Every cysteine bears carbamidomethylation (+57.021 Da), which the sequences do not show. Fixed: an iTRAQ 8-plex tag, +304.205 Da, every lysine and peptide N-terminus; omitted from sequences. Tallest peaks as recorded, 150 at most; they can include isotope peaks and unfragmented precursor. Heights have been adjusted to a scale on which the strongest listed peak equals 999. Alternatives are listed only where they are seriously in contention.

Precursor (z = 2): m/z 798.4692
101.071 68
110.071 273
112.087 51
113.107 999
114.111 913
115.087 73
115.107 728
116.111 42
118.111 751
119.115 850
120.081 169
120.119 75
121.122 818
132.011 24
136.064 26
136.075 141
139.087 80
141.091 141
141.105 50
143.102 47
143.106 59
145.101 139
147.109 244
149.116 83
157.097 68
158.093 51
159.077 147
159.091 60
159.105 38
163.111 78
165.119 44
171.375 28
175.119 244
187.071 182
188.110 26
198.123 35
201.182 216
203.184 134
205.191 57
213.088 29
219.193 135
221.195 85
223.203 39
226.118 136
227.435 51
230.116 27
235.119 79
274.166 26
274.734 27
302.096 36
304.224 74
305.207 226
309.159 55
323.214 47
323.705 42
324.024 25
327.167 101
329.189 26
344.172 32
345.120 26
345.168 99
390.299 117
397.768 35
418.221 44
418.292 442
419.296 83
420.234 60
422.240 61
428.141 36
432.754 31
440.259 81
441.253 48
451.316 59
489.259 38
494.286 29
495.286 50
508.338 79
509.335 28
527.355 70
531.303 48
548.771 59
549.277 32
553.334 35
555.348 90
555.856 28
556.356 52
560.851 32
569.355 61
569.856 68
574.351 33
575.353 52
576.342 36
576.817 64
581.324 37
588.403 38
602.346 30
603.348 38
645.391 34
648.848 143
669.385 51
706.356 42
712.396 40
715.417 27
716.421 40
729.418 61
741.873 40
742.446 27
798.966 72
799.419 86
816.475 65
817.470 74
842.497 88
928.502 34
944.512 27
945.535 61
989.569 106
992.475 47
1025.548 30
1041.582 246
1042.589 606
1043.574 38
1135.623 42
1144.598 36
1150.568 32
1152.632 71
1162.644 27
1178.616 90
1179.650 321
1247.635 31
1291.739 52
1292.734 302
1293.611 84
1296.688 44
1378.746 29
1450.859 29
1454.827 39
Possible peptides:
  IHPQTIIAGWR (confidence 0.99)
PTMs: only the fixed ones
Formula: C67[13C]7H118N21[15N]O17
Matched intensity: 49%
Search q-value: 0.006
Order not fixed by the main ion series: P3-Q4, G9-W10
Annotated peaks: 113.107 is reporter, 114.111 is reporter, 119.115 is reporter, 121.122 is reporter, 118.111 is reporter, 115.107 is reporter, 418.292 is b1, 110.071 is imm H, 1041.582 is y9, 175.119 is y1, 390.299 is a1, 327.167 is int(PQT), 555.348 is b2, 419.296 is b1 iso1, 120.119 is reporter, 527.355 is a2, 101.071 is imm Q, 816.475 is y7, 159.091 is imm W, 556.356 is b2 iso1, 158.093 is y1-NH3, 112.087 is imm R-NH3, 441.253 is b5 2+, 418.221 is y3, 116.111 is reporter, 489.259 is y4, 553.334 is int(PQTII), 344.172 is y2-NH3, 432.754 is b5-NH3 2+, 602.346 is y5, 715.417 is y6

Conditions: The sample analysed here came from Capra hircus. The sample: strain: Anhui white goat; material: ovary; itraq mix: prepubertal and pubertal ovaries. Digestion: trypsin. Which instrument? Q Exactive HF.